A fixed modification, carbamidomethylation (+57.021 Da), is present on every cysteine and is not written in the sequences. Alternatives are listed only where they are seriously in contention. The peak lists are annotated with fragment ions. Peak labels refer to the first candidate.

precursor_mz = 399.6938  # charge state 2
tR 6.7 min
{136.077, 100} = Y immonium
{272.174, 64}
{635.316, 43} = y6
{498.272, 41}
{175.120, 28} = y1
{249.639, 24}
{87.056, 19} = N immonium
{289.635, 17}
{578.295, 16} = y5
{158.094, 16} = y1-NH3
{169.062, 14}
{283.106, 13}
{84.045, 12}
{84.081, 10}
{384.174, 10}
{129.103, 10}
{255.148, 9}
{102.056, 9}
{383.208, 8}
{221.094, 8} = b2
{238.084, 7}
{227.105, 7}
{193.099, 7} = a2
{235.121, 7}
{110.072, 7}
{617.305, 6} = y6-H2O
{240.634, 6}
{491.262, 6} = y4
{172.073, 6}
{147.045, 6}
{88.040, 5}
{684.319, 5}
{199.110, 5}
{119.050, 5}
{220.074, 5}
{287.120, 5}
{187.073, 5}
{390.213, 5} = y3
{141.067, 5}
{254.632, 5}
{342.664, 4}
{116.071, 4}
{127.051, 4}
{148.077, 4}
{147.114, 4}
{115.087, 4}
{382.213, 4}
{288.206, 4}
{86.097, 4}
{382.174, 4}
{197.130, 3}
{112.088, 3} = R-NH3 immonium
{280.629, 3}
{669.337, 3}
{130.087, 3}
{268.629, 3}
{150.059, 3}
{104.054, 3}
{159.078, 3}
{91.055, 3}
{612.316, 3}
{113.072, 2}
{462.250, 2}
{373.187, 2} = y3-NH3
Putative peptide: YGSTNTR
Posterior probability: 0.90
Also possible: EGNPEPR [0.05]
The evidence is split between these peptides.
Mods: none
Theoretical neutral mass: 797.3668 Da
Share of listed intensity explained: 39%
Cleavages seen: 5 of 6
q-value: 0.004
Precursor neutral mass: 797.373 Da
Residues the ladder does not order: N5-T6

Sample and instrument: Biological source: Saccharomyces cerevisiae. Conditions of this sample: method: nano C18 LC, Orbitrap Fusion DDA, label-free. Protease for the digest: trypsin. Fragmentation technique: HCD.